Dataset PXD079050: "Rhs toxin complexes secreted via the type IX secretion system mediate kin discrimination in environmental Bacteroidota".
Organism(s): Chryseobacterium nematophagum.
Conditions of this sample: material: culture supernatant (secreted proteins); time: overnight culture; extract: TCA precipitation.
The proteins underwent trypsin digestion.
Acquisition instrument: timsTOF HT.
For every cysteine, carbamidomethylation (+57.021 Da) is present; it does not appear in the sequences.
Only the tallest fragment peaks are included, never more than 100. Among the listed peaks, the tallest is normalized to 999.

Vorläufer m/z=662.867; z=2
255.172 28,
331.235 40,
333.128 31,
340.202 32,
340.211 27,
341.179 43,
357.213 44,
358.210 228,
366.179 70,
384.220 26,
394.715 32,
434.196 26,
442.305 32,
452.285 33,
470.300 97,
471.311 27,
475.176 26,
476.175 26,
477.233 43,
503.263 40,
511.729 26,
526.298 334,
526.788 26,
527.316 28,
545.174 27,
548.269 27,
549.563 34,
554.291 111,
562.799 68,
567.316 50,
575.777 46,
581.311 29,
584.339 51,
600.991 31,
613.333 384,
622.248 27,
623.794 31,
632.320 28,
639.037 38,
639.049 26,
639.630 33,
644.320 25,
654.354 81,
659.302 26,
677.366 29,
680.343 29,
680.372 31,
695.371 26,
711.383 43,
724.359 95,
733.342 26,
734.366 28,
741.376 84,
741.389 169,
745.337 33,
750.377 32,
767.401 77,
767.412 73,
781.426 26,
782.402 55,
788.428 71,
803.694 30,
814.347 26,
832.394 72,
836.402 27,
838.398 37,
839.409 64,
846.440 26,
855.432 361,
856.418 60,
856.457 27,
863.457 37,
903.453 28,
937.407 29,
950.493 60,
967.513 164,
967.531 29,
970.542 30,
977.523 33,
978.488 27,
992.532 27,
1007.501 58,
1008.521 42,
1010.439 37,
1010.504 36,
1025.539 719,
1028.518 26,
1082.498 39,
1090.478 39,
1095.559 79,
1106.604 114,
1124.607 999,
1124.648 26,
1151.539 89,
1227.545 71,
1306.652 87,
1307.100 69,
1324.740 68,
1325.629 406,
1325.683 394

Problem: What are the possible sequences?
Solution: TVVGLNQSPAPNK 0.99

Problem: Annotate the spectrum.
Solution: y11+ (1124.607), y10+ (1025.539), y6+ (613.333), y8+ (855.432), y5+ (526.298), y3+ (358.210), y7+ (741.389), b10+ (967.513), y11-H2O+ (1106.604), y11-NH3++ (554.291), b5+ (470.300), y7-NH3+ (724.359), prec-NH3++ (654.354), b10-NH3+ (950.493), b8-NH3+ (782.402), b6+ (584.339), b6-NH3+ (567.316), b4+ (357.213), y3-NH3+ (341.179), y10-NH3+ (1008.521), y8-NH3+ (838.398), b5-H2O+ (452.285), a5+ (442.305), b7-NH3+ (695.371), b8-H2O+ (781.426)

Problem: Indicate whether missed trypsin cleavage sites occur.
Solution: None present.

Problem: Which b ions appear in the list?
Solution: b4, b5, b6 and b10.

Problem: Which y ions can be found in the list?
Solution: y3, y5, y6, y7, y8, y10 and y11.